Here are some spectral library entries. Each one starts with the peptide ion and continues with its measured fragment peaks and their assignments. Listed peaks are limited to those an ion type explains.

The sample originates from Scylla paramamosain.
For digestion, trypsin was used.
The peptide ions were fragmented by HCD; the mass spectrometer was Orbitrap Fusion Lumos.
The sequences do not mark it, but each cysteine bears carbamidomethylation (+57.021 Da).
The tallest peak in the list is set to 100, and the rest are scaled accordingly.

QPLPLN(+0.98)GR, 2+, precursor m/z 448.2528
112.087	12	imm. R-NH3
158.092	14	y1-NH3+
175.119	39	y1+
208.108	49	b2-H2O+
209.092	11	b2-NH3+
214.130	6	y2-H2O+
215.114	9	y2-NH3+
232.140	100	y2+
279.156	14	y5++
326.172	7	PLN(+0.98) internal
347.167	20	y3+
439.248	9	precursor-H2O++
460.251	21	y4+
540.277	5	y5-NH3+
557.304	54	y5+
646.355	6	b6-H2O+
670.388	22	y6+
Probability: 99%

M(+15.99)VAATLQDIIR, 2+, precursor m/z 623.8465
158.092	9	y1-NH3+
175.119	49	y1+
183.113	11	b2-CH4SO+
219.116	89	a2+
226.119	16	AAT-H2O internal
244.129	14	AAT internal
247.111	33	b2+
254.150	17	b3-CH4SO+
318.148	28	b3+
343.198	10	TLQ internal
357.177	10	LQD internal
401.287	31	y3+
516.314	9	y4+
644.372	18	y5+
757.456	24	y6+
858.504	38	y7+
929.541	54	y8+
1000.578	100	y9+
1099.647	10	y10+
Probability: 99%